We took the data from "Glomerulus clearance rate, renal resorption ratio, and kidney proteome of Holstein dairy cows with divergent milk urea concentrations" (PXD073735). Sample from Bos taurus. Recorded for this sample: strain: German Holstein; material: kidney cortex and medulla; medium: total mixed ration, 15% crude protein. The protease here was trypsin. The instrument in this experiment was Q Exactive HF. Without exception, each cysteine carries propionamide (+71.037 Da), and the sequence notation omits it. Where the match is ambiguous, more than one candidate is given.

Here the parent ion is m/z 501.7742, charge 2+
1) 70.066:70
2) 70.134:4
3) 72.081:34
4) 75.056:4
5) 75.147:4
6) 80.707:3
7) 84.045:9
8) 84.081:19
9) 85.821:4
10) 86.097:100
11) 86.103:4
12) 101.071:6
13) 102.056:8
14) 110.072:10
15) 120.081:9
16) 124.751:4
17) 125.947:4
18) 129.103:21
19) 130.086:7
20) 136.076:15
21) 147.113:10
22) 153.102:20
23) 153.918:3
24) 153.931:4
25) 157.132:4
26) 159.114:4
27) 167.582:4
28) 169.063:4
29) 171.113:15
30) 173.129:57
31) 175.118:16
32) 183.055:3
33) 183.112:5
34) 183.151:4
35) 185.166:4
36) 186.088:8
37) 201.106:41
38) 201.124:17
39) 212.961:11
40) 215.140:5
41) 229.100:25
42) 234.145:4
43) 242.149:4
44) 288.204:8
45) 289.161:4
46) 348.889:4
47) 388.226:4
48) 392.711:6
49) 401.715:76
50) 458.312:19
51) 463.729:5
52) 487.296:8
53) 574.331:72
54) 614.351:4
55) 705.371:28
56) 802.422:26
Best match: SLPMSVVNR - 0.99
Modified residues: none | Precursor error: +1.0 ppm | Matched intensity: 67% | Bond coverage: 7 of 8 | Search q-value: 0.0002 | Protein's organism: Bos taurus | Neutral mass: 1001.534 Da | Peptide ends: one end was not made by the enzyme
Ion assignments:
70.066,imm. P
72.081,imm. V
86.097,imm. L/I
173.129,a2+
175.118,y1+
183.112,b2-H2O+
201.106,internal-PM-CO
201.124,b2+
229.100,internal-PM
289.161,y2+
388.226,y3+
392.711,y7-H2O++
401.715,y7++
487.296,y4+
574.331,y5+
705.371,y6+
802.422,y7+